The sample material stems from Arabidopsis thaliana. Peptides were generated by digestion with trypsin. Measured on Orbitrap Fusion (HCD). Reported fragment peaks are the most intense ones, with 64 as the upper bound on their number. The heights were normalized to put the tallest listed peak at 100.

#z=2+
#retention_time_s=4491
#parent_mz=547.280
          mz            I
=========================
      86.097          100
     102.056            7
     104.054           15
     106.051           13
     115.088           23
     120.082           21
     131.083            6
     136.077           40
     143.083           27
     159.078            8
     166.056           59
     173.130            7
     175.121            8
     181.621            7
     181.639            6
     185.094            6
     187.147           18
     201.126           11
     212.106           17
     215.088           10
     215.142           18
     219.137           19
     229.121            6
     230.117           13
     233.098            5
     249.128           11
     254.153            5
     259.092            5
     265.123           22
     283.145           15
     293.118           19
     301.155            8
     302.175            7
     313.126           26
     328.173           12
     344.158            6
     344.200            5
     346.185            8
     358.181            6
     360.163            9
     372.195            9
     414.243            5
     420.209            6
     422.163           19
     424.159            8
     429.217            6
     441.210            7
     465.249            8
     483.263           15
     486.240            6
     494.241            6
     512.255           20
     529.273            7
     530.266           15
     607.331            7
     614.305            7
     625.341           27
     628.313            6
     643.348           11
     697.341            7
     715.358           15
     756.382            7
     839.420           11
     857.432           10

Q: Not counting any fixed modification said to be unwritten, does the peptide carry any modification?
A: None to report.

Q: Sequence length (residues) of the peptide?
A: Its length is 12 residues.

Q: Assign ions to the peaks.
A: 106.051 y1 +S, 219.137 y2 +L, 143.083 b2 +AA, 230.117 b3 +S, 301.155 b4 +A, 372.195 b5 +A, 429.217 b6 +G, 530.266 b7 +T, 643.348 b8 +I, 201.126 y2-H2O, 302.175 y3-H2O, 212.106 b3-H2O, 283.145 b4-H2O, 512.255 b7-H2O, 625.341 b8-H2O, 756.382 b9-H2O, 857.432 b10-H2O, 115.088 a2, 344.200 a5, 131.083 internal AS-CO, 159.078 internal AS, 187.147 internal TI-CO, 215.088 internal MT-H2O, 215.142 internal TI, 233.098 internal MT, 328.173 internal TIM-H2O, 346.185 internal TIM, 86.097 imm L/I, 104.054 imm M

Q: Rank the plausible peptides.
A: AASAAGTIMTLS, 99%

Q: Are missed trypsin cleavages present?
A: No site was missed.

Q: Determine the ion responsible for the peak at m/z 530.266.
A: m/z 530.266 corresponds to b7, i.e. the first 7 residues (AASAAGT), charge 1+.

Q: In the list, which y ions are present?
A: y1 and y2.

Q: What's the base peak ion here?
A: m/z 86.097 is labelled imm L/I, which refers to the immonium ion of leucine or isoleucine.